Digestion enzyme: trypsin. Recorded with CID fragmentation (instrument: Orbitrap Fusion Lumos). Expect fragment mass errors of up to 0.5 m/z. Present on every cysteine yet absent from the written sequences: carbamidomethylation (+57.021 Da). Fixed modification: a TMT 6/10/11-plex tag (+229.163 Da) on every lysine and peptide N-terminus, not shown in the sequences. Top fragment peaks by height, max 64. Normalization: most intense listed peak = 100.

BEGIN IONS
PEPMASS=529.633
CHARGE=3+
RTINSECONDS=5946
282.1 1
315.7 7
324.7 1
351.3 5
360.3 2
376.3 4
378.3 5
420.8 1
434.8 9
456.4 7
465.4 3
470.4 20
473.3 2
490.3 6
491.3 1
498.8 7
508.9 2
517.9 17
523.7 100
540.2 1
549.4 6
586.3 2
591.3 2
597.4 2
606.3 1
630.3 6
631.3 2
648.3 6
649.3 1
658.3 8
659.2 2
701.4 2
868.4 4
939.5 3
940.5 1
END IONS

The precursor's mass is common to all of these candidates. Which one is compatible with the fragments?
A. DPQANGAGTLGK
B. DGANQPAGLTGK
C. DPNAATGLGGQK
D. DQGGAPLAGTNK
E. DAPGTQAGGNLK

(D)

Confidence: 99%
Assigned peaks: 376.3 = y(1); 378.3 = b(6)(2+); 434.8 = b(7)(2+); 465.4 = y(7)(2+); 470.4 = b(8)(2+); 490.3 = y(2); 491.3 = y(2) iso1; 498.8 = b(9)(2+); 523.7 = p-H2O(3+); 591.3 = y(3); 597.4 = b(11)-H2O(2+); 648.3 = y(4); 649.3 = y(4) iso1; 658.3 = b(5); 659.2 = b(5) iso1; 868.4 = b(7); 939.5 = b(8); 940.5 = b(8) iso1